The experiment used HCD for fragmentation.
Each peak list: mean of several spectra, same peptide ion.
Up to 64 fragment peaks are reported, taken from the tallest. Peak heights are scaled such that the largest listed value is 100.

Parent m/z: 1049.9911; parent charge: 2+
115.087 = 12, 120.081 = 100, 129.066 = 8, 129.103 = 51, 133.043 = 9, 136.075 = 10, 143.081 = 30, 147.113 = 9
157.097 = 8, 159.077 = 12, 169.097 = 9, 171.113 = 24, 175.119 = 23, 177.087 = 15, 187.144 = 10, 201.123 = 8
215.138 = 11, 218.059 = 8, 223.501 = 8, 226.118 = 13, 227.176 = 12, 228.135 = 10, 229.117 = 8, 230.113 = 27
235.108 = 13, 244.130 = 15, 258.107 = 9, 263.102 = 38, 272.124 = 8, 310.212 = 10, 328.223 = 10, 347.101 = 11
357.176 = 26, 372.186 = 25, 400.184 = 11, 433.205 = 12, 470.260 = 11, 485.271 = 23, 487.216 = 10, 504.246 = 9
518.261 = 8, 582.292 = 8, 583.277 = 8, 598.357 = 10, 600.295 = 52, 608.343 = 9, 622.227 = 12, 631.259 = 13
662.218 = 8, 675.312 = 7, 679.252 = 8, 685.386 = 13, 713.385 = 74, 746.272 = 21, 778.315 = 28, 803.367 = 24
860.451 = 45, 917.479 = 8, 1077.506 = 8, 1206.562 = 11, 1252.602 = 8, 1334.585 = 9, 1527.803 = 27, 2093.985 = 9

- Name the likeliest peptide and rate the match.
  DKQDLIFGC(cam)EQGVDFVAAS
Estimated confidence: high
Other candidates: nothing close

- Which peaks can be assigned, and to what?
  internal AA-28 (115.09), imm. F (120.08), internal GV-28 (129.10), imm. C(cam) (133.04), internal AA (143.08), internal GV (157.10), y2-18 (159.08), internal VA (171.11), y2 (177.09), internal DL-28 (201.12), internal GC(cam) (218.06), b2-18 (226.12), internal LI (227.18), internal DL (229.12), y3-18 (230.11), internal DF-28 (235.11), b2 (244.13), internal EQ (258.11), internal DF (263.10), internal GVD (272.12), internal GC(cam)E (347.10), internal QDL (357.18), b3 (372.19), internal QGVD (400.18), internal DFVA (433.21), internal QDLI (470.26), internal KQDL (485.27), b4 (487.22), b5-18 (582.29), b5-17 (583.28), b5 (600.30), a6 (685.39), b6 (713.39), b14^2+ (803.37), b7 (860.45), b8 (917.48), b9 (1077.51), b10 (1206.56)